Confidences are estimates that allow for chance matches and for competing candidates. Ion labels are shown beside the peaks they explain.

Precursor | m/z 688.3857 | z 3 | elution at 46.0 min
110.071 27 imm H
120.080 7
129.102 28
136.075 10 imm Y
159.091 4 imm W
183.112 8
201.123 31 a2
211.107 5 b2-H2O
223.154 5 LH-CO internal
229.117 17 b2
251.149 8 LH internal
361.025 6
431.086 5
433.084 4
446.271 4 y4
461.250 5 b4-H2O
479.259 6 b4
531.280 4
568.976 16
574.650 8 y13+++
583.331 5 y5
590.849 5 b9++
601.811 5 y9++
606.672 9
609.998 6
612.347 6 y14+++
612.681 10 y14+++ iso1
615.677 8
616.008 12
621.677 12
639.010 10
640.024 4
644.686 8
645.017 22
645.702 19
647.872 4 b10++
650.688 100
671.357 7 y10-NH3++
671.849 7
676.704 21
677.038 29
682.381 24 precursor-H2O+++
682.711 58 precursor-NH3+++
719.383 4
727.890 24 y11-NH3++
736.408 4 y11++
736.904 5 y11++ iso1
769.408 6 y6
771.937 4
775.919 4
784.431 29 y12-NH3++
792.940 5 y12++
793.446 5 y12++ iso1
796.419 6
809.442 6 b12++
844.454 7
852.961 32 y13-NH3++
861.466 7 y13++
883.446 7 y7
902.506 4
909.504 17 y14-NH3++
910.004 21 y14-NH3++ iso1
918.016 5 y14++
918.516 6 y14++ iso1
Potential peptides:
1) EVLHLLRYRNWHARSL [secure, 99%]
Modifications: none; Elemental formula: C94H147N31O22; Precursor error: +0.8 ppm; Matched intensity: 54%; From protein: Calsyntenin-1 (CLSTN1, O94985); Protein positions: 770-785

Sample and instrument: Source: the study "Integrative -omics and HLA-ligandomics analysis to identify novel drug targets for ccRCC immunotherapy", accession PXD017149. Sample species: Homo sapiens. Conditions of this sample: material: tumor tissue; clinical group: clear cell renal cell carcinoma; extract: HLA class II peptides (Tü39 and L243 immunoprecipitation). No protease was used to prepare these peptides. Run on LTQ Orbitrap, fragmented with HCD.